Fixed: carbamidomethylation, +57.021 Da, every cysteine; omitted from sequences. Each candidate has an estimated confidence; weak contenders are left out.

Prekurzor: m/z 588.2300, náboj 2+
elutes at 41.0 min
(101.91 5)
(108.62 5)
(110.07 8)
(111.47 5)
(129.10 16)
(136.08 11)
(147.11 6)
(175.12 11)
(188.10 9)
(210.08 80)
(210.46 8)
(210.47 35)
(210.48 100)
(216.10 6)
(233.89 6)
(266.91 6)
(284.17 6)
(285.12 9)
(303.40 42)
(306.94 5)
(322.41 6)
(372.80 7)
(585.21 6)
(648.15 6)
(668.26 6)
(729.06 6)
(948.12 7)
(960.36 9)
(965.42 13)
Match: NTYEEM(+15.99)CGR
Assignment confidence: 0.90
Alternative assignments: none found
Theoretical neutral mass: 1174.4383 Da
Error: +6.1 ppm
Explained intensity: 11%
Backbone bonds with an ion: 3 of 8
From protein: ATP-dependent Clp protease proteolytic subunit (CG5045, A0AN48)
Protein positions: 186-194
Taxon: Drosophila melanogaster
Precursor neutral mass: 1174.445 Da
Order not fixed by the main ion series: N1-T2, Y3-E4, E5-G8
Peak annotations: y1 +R (175.12); y5 (668.26); y7 +YE (960.36); b2 +NT (216.10); a2 (188.10); imm Y (136.08)

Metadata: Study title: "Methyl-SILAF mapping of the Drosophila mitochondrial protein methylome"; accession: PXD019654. Sample from Drosophila melanogaster. Proteins were cut into peptides with trypsin. Fragmentation: HCD.